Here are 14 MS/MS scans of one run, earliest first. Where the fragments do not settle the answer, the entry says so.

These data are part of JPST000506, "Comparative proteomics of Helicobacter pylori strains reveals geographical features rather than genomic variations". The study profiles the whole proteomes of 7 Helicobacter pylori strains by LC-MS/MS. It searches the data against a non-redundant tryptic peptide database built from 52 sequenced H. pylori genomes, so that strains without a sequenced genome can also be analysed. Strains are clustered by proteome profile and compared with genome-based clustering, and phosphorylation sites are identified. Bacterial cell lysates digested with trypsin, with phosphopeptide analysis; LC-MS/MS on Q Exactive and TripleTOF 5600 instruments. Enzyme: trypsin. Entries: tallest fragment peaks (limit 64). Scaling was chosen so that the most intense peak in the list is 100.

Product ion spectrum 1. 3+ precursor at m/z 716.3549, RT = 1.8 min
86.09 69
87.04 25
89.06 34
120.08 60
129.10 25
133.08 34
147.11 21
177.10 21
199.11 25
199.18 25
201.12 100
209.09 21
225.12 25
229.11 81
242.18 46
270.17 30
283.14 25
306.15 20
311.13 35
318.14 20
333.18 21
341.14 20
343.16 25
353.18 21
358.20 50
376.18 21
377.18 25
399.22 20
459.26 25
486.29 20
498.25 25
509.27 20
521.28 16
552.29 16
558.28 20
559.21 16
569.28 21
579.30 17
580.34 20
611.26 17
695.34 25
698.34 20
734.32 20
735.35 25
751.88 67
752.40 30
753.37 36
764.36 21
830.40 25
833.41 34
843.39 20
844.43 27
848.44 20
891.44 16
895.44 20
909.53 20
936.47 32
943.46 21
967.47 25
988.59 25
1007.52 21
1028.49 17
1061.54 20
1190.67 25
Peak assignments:
358.20: y3
735.35: y6
848.44: y7
752.40: y14^2+
225.12: b2
353.18: b3
86.09: imm(L/I)
120.08: imm(F)
Sequence: [-17.0265]-QIQGM[+15.9949]SAELAIASLEFTPNK - 0.90

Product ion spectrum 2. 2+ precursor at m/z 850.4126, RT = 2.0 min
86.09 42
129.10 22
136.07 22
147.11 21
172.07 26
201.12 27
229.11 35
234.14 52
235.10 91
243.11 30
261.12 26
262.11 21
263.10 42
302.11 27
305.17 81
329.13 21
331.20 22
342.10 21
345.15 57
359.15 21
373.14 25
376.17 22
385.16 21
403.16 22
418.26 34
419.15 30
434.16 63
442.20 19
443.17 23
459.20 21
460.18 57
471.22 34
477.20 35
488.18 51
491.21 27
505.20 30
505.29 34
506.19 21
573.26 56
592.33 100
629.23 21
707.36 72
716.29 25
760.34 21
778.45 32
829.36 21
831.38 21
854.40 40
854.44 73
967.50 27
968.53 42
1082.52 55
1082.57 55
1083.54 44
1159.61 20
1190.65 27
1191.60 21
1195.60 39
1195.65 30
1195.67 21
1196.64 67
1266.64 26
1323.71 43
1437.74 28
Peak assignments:
418.26: y4
505.29: y5
592.33: y6
707.36: y7
854.44: y8
967.50: y9
1082.52: y10
1195.60: y11
1266.64: y12
1437.74: y14
263.10: b2
434.16: b4
505.20: b5
129.10: y1-H2O
488.18: b5-NH3
716.29: b7-NH3
829.36: b8-NH3
235.10: a2
477.20: a5
243.11: NGA internal
491.21: DLFD internal
86.09: imm(L/I)
Sequence: DFNGALDLFDSSIASK - 0.99

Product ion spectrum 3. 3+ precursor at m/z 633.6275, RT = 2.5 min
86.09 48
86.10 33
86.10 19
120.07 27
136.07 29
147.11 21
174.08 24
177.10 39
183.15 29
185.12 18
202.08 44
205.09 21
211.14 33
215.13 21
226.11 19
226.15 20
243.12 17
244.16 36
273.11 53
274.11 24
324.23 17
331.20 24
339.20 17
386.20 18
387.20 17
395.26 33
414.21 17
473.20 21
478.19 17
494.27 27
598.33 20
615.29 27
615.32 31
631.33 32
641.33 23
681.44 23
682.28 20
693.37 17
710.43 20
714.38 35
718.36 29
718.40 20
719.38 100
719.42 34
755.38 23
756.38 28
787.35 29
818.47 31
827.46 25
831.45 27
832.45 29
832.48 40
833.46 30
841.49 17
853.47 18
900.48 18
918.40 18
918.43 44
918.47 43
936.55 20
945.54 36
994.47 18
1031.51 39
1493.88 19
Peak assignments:
331.20: y3
494.27: y4
641.33: y5
755.38: y6
918.43: y7
1031.51: y8
682.28: b6
86.10: imm(L/I)
Sequence: GFAYNEWLYNFYSPK - 0.90

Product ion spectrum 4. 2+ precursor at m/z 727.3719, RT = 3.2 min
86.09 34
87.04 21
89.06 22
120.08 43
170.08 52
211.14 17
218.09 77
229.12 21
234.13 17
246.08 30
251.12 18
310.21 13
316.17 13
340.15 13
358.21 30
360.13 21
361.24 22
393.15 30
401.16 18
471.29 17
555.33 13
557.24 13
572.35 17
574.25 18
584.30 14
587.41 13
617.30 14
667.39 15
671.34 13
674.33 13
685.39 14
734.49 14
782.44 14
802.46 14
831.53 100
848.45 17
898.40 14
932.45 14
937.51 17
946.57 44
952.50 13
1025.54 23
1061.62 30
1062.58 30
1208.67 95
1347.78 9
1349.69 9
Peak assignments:
587.41: y5
734.49: y6
831.53: y7
946.57: y8
1208.67: y10
572.35: PFILT internal
Sequence: NMFDDPFILTIK - 0.90

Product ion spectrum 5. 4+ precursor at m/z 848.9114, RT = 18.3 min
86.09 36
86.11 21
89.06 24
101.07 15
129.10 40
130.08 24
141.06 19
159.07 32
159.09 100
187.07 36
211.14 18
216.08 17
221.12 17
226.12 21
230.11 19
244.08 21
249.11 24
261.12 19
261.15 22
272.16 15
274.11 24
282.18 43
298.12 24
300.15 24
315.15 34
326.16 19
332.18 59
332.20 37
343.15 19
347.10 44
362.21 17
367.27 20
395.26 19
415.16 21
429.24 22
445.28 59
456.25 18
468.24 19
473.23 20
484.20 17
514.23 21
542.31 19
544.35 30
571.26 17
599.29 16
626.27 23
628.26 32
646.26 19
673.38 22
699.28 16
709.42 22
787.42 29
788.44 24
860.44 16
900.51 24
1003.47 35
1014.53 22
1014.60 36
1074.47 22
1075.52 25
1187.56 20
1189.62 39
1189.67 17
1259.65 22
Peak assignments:
261.15: y2
445.28: y4
544.35: y5
673.38: y6
787.42: y7
900.51: y8
1259.65: y11
300.15: b3
1003.47: b9
1074.47: b10
1187.56: b11
272.16: a3
347.10: C[+57.0215]GE internal
395.26: PLAI internal
456.25: LNEV internal
86.09: imm(L/I)
101.07: imm(Q)
Sequence: GELC[+57.0215]GEFPLAIWQTGSGTQTNMNLNEVIANK - 0.90

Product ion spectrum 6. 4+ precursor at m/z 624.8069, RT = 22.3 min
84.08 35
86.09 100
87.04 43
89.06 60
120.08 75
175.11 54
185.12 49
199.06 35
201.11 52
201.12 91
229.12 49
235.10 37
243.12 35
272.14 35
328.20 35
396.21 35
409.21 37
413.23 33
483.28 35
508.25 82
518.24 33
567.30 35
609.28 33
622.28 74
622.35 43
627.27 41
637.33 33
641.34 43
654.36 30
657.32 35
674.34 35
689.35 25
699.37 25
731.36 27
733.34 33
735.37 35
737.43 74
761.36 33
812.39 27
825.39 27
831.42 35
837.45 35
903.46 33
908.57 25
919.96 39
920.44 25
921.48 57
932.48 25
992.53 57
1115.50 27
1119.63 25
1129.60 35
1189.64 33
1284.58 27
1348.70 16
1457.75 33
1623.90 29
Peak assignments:
508.25: y4
735.37: y6
921.48: y8
992.53: y9
674.34: y12^2+
919.96: y16^2+
229.12: b2
272.14: y2-H2O
409.21: y7-NH3^2+
903.46: y8-H2O
1457.75: y13-H2O
201.12: a2
86.09: imm(L/I)
Sequence: DLITQSSEFQAFHASVLNAFDR - 0.90

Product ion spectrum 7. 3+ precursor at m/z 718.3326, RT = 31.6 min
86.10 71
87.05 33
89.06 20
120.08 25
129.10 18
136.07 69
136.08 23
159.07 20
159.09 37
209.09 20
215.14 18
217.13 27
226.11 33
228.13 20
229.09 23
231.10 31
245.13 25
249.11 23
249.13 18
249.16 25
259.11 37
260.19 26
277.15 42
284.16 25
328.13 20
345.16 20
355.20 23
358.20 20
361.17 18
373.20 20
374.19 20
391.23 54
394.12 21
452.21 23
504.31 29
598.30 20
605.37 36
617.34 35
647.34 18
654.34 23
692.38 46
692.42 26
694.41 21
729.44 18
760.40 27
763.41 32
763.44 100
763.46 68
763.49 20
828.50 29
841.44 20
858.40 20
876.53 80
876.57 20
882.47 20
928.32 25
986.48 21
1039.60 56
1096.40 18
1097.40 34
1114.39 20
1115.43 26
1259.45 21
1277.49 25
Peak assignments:
391.23: y3
605.37: y5
763.44: y7
876.53: y8
1039.60: y9
928.32: b8
1114.39: b9
1277.49: b10
129.10: y1-H2O
858.40: y14-NH3^2+
1096.40: b9-H2O
1097.40: b9-NH3
1259.45: b10-H2O
249.13: a2
86.10: imm(L/I)
Sequence: EFSGNYDDWYIASTLMIK - 0.90

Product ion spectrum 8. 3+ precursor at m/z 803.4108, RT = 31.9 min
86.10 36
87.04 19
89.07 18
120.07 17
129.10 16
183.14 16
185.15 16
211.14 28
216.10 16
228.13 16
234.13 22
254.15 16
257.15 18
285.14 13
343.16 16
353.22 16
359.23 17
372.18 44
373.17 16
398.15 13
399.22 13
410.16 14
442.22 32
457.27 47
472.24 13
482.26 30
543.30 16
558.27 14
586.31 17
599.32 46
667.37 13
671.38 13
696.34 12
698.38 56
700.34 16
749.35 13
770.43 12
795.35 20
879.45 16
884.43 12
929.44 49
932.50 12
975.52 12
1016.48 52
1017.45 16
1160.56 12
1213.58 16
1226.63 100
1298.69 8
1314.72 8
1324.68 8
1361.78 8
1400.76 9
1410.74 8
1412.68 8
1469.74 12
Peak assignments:
482.26: y4
700.34: y6
929.44: y8
1016.48: y9
1226.63: y11
1412.68: y13
599.32: b6
698.38: b7
343.16: IGGD internal
86.10: imm(L/I)
Sequence: [-17.0265]-QIFIGGVAIGGDAPISTQSMTFSK - 0.90

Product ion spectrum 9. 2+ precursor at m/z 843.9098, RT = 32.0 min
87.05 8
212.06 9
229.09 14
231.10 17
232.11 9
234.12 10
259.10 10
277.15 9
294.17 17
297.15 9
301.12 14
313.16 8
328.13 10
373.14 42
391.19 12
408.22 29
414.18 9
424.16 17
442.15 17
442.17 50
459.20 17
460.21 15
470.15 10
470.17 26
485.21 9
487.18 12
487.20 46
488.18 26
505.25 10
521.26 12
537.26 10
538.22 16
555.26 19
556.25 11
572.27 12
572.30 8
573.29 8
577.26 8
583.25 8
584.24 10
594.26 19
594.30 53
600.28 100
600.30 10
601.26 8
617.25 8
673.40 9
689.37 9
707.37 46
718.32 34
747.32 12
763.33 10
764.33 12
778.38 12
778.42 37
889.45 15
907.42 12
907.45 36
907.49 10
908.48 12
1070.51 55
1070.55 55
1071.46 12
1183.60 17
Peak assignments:
408.22: y3
537.26: y4
594.30: y5
707.37: y6
778.42: y7
907.45: y8
1070.51: y9
1183.60: y10
277.15: y2-NH3
391.19: y3-NH3
577.26: y5-NH3
689.37: y6-H2O
889.45: y8-H2O
373.14: b3-NH3
487.20: b4-NH3
600.28: b5-NH3
763.33: b6-NH3
301.12: GEN internal
Sequence: QFNNLYEALGENFK - 0.99

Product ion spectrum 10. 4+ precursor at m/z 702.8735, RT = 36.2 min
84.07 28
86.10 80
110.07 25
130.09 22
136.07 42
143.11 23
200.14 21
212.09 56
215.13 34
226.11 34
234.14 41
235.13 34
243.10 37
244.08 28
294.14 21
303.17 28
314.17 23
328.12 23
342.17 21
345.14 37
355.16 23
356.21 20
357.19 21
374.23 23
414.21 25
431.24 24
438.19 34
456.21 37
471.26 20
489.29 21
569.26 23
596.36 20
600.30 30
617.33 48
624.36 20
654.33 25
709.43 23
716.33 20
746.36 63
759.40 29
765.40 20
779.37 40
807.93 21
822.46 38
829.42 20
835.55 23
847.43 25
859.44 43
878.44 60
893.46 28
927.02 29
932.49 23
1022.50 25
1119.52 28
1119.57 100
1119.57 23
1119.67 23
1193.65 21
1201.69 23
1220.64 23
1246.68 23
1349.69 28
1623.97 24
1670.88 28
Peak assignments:
303.17: y3
431.24: y4
617.33: y5
746.36: y6
859.44: y7
1022.50: y8
1119.57: y9
709.43: b7
414.21: y4-NH3
600.30: y5-NH3
779.37: y13-NH3^2+
314.17: ALE internal
456.21: PQET internal
716.33: PQETPY internal
86.10: imm(L/I)
Sequence: LAQSPLVALEIVPQETPYLEWQGAR - 0.90

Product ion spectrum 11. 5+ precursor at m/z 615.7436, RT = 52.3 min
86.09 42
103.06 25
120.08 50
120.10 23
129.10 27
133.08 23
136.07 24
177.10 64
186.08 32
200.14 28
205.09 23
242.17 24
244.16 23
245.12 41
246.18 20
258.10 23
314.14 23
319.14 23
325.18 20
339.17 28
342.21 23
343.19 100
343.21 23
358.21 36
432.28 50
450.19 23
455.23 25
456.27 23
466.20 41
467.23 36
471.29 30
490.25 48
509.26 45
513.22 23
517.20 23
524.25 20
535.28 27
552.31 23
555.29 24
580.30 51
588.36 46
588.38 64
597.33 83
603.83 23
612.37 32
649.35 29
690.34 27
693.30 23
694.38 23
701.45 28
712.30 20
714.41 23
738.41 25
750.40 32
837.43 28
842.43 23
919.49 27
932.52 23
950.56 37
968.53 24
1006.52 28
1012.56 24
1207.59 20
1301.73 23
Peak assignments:
246.18: y2
432.28: y4
701.45: y7
1301.73: y14
950.56: y19^2+
597.33: b6
467.23: b5-NH3
580.30: b6-NH3
750.40: b8-NH3
358.21: PFI internal
466.20: GFNF internal
471.29: PFII internal
86.09: imm(L/I)
120.08: imm(F)
Sequence: ANALNLIGFNFPFIIKPSNAGSSLGVSVVK - 0.60

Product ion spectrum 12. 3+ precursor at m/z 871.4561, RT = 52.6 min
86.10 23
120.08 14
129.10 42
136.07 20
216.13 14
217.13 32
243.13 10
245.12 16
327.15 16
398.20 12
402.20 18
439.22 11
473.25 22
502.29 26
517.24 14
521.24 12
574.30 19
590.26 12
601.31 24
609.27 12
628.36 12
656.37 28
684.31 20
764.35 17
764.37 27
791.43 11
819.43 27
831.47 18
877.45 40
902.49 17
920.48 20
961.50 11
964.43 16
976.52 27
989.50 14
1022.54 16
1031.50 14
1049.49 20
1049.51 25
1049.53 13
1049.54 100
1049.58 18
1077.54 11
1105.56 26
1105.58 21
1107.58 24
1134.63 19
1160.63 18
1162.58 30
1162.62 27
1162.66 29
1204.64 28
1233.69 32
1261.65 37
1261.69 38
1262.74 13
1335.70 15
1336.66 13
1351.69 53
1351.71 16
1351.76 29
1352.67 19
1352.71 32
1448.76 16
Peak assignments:
502.29: y4
831.47: y7
1107.58: y9
1351.69: y11
656.37: b6
819.43: b7
920.48: b8
1049.53: b9
1162.62: b10
1261.69: b11
902.49: b8-H2O
1031.50: b9-H2O
521.24: PFFE internal
86.10: imm(L/I)
Sequence: LRESGIYTEIVPFFESIENIQK - 0.90

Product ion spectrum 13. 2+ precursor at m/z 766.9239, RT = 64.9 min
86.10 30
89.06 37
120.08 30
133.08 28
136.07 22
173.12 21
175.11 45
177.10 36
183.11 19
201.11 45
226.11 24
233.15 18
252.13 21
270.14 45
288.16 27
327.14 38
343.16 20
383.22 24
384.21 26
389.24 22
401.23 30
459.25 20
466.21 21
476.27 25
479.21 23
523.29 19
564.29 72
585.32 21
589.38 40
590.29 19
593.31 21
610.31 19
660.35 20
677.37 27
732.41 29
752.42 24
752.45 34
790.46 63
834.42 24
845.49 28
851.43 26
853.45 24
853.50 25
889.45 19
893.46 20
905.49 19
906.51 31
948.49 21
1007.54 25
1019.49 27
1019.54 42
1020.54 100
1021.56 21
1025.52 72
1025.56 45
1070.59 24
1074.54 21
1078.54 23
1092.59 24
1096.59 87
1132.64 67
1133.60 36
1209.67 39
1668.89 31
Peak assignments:
564.29: y4
677.37: y5
790.46: y6
905.49: y7
1019.54: y8
288.16: b3
660.35: y5-NH3
183.11: b2-H2O
270.14: b3-H2O
383.22: b4-H2O
86.10: imm(L/I)
120.08: imm(F)
Sequence: LSSLLNDLINQFR - 0.99

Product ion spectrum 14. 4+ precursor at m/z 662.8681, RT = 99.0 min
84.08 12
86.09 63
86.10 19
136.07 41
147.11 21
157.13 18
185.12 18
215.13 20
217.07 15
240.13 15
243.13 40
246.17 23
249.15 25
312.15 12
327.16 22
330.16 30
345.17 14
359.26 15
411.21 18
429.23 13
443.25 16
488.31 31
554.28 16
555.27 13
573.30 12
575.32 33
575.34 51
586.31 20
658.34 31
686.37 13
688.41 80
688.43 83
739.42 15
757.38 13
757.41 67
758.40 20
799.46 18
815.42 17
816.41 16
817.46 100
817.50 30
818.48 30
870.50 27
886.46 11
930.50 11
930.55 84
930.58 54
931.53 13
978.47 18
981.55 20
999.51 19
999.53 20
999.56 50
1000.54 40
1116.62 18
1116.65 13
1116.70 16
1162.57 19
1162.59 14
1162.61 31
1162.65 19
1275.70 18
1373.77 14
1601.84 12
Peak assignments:
359.26: y3
488.31: y4
575.34: y5
688.43: y6
817.46: y7
930.55: y8
1116.65: y10
1373.77: y13
658.34: b6
757.41: b7
870.50: b8
999.53: b9
1162.59: b10
1275.70: b11
799.46: y7-H2O
1116.62: y20-NH3^2+
573.30: b10-NH3^2+
758.40: b14-NH3^2+
1601.84: b15-H2O
Sequence: AISKEEVLEYIGSLSVLELSELVK - 0.99